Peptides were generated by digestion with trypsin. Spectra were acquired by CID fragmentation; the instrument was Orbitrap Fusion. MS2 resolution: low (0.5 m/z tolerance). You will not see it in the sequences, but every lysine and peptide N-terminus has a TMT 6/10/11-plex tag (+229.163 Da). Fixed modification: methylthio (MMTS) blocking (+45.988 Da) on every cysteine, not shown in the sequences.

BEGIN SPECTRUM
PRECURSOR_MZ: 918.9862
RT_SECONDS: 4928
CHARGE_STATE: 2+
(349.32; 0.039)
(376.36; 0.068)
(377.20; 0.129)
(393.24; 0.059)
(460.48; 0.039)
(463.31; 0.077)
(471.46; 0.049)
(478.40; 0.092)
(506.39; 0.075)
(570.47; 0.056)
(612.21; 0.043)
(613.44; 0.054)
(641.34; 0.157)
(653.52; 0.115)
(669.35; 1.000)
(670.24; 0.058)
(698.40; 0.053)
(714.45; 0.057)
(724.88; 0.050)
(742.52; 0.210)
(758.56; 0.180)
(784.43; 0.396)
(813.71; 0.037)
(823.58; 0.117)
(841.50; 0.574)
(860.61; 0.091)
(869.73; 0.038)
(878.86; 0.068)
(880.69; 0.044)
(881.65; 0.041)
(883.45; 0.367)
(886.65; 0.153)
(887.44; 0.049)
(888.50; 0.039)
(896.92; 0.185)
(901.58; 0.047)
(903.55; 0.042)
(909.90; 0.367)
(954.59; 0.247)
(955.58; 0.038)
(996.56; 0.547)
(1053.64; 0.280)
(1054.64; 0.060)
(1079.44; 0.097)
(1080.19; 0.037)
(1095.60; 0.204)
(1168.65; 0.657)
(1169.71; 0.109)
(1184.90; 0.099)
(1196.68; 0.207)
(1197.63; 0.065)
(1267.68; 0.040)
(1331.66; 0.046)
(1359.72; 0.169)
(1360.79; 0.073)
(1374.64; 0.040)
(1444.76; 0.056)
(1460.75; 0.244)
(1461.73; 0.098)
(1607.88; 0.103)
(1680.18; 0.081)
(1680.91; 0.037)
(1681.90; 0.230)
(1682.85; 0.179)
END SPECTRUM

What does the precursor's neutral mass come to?
Neutral mass = 2 × (m/z − 1.00728) = 1835.958 Da.

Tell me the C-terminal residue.
K (lysine).

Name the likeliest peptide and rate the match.
FTYTVLVDGCSK
Reliability: 99%

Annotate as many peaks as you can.
669.35: y4+
1168.65: b8+
841.50: b5+
996.56: y7+
784.43: y5+
909.90: prec-H2O++
883.45: y6+
1053.64: b7+
954.59: b6+
1460.75: y11+
742.52: b4+
1196.68: y9+
1095.60: y8+
1359.72: y10+
641.34: b3+
377.20: b1+
823.58: b5-H2O+
1169.71: b8+ M+1
1461.73: b11+
478.40: b2+
463.31: y2+
1360.79: y10+ M+1
376.36: y1+
1197.63: y9+ M+1
1054.64: b7+ M+1
670.24: y4+ M+1
714.45: a4+
613.44: a3+
612.21: y3+
1374.64: b10+
349.32: a1+
955.58: b6+ M+1

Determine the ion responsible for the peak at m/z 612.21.
m/z 612.21 represents y3+, namely the last 3 residues (CSK), charge 1+.

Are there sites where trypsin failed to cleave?
Missed cleavages: none.

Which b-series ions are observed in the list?
b1, b2, b3, b4, b5, b6, b7, b8, b10 and b11.